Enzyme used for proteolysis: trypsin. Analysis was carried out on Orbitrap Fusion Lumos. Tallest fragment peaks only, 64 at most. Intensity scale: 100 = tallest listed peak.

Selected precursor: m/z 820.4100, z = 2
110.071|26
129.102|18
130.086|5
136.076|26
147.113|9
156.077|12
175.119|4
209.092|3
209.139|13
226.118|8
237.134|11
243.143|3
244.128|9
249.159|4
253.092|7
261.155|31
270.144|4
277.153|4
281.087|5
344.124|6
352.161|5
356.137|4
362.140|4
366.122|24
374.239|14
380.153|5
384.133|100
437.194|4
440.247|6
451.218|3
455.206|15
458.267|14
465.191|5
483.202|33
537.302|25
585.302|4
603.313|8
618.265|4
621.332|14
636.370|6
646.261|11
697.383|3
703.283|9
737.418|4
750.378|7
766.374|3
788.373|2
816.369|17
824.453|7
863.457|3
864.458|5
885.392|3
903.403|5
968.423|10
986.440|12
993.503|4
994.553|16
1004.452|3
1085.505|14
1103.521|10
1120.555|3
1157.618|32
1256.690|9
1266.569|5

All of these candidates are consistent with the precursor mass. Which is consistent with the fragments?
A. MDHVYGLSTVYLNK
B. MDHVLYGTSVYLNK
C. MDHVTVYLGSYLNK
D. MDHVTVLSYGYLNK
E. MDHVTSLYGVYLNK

Best fit: A

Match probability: 99%
Ion assignments:
m/z 110.071: imm. H
m/z 129.102: y1-H2O
m/z 130.086: y1-NH3
m/z 136.076: imm. Y
m/z 147.113: y1
m/z 209.139: int. HV-CO
m/z 237.134: int. HV
m/z 243.143: y2-H2O
m/z 244.128: y2-NH3
m/z 249.159: int. YL-CO
m/z 253.092: int. DH
m/z 261.155: y2
m/z 277.153: int. YL
m/z 352.161: int. DHV
m/z 356.137: a3
m/z 366.122: b3-H2O
m/z 374.239: y3
m/z 384.133: b3
m/z 451.218: int. STVY
m/z 455.206: a4
m/z 465.191: b4-H2O
m/z 483.202: b4
m/z 537.302: y4
m/z 618.265: a5
m/z 636.370: y5
m/z 646.261: b5
m/z 697.383: y12++
m/z 703.283: b6
m/z 737.418: y6
m/z 788.373: a7
m/z 816.369: b7
m/z 824.453: y7
m/z 885.392: b8-H2O
m/z 903.403: b8
m/z 986.440: b9-H2O
m/z 994.553: y9
m/z 1004.452: b9
m/z 1085.505: b10-H2O
m/z 1103.521: b10
m/z 1157.618: y10
m/z 1256.690: y11
m/z 1266.569: b11